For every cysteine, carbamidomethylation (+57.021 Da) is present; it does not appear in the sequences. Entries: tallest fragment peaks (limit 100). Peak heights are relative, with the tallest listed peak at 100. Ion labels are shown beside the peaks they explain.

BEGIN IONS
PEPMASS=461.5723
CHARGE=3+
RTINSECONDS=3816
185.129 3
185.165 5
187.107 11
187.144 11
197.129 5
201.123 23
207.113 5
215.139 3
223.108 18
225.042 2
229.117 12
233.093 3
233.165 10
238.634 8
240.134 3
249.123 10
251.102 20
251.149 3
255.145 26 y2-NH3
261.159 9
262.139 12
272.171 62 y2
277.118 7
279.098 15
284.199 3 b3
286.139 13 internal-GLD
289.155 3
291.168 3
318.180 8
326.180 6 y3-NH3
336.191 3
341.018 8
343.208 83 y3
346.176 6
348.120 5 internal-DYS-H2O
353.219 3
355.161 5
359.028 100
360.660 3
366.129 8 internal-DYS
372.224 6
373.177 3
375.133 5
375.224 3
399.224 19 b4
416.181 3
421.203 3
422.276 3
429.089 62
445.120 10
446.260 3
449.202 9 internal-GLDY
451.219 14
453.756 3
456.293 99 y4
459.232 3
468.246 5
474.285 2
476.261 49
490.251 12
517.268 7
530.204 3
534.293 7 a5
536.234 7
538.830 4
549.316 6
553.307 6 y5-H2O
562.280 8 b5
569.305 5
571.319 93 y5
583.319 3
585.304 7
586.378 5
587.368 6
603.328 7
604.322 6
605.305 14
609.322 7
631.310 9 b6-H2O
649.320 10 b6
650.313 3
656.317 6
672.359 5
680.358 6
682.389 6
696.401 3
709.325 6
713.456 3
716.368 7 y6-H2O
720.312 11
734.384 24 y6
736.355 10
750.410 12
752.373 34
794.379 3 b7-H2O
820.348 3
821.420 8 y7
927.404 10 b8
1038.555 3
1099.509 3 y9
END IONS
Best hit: LGLDYSYDLAPR
Estimated confidence: 0.99
Next best: none
Modified residues: none
Chemical formula: C63H95N15O20
Calculated mass: 1381.6878 Da
Share of listed intensity explained: 42%
Bond coverage: 8 of 11
Source protein: Phospholipase B-like 1 (PLBD1, Q6P4A8)
Taxon: Homo sapiens
Precursor neutral mass: 1381.695 Da

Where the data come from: Sample source (organism): Homo sapiens. Sample details: material: exosomes (extracellular vesicles) from AML blasts; clinical group: acute myeloid leukemia; method: LC-MS/MS, Q Exactive. Protein cleavage by trypsin. The fragmentation method was HCD.